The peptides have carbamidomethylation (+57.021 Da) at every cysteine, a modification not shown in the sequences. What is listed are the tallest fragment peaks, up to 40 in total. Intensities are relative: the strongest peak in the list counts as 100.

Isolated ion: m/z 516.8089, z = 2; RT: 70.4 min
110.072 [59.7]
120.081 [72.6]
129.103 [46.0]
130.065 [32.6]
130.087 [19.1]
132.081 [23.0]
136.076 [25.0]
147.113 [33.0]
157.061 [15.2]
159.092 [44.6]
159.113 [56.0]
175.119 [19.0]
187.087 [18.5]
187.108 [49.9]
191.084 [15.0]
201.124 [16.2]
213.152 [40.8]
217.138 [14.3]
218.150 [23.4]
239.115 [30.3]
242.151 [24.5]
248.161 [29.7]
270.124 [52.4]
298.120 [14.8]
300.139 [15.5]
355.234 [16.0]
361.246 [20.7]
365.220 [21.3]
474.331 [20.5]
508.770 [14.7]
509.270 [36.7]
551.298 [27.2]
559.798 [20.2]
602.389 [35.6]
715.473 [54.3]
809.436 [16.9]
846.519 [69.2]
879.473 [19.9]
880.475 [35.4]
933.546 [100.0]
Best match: VSMLQLLTK
Posterior probability: 99%
Modified residues: none
Elemental formula: C46H85N11O13S
Calculated mass: 1031.6049 Da
Mass error: -1.6 ppm
Cleavages seen: 8 of 8
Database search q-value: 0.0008
From protein: Stalled ribosome sensor GCN1 (gcn1, A0AC58G8S1)
Residues: 1035-1043
Species: Danio rerio
Measured neutral mass: 1031.603 Da
Peak assignments:
mz,ion
129.103,y1-H2O
130.087,y1-NH3
147.113,y1
159.113,a2
187.108,b2
248.161,y2
300.139,b3-H2O
355.234,int LQL
361.246,y3
474.331,y4
602.389,y5
715.473,y6
846.519,y7
933.546,y8

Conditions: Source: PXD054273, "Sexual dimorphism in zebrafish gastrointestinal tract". Sample: Danio rerio. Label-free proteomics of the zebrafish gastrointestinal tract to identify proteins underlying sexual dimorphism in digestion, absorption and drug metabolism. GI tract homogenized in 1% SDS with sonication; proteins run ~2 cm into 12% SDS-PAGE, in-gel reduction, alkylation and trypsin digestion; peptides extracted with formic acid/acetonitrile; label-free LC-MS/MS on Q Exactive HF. Digested with trypsin. Instrument: Q Exactive HF, HCD.